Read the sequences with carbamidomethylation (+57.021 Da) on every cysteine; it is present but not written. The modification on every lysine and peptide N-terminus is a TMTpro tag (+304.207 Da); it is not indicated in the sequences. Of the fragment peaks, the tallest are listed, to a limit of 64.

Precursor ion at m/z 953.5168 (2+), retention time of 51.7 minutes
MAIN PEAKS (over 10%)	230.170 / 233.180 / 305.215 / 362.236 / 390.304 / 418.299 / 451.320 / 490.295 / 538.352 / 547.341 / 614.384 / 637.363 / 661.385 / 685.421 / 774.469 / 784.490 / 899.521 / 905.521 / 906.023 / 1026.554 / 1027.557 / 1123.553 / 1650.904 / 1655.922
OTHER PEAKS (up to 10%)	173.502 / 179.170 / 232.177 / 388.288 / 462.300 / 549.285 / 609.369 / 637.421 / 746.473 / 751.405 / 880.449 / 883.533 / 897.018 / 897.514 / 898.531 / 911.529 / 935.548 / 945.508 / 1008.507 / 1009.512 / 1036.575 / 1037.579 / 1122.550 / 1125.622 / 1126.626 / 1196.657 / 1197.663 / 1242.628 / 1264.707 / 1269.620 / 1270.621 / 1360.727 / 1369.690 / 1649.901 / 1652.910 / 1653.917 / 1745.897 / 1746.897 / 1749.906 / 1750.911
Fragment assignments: 451.320 y1 | 538.352 y2 | 637.421 y3 | 784.490 y4 | 898.531 y5 | 362.236 b1 | 490.295 b2 | 637.363 b3 | 751.405 b4 | 880.449 b5 | 1008.507 b6 | 1122.550 b7 | 1269.620 b8 | 462.300 a2 | 609.369 a3 | 305.215 intact tag | 1009.512 b6 M+1 | 1123.553 b7 M+1
Peptide call: GQFNEQNFVSK 99%
Modifications: only the fixed ones | Precursor mass error: -2.7 ppm | Matched intensity: 31% | Cleavages seen: 10 of 10 | From protein: 3-oxoacyl-[acyl-carrier-protein] synthase, mitochondrial (Oxsm, G3V6R7) | Position in protein: 96-106 | Organism: Rattus norvegicus | Precursor neutral mass: 1905.019 Da

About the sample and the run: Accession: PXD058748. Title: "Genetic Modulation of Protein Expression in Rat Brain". Origin (species): Rattus norvegicus. The sample: material: whole brain. The sample was digested using trypsin. Spectra were recorded on Orbitrap Fusion using HCD fragmentation.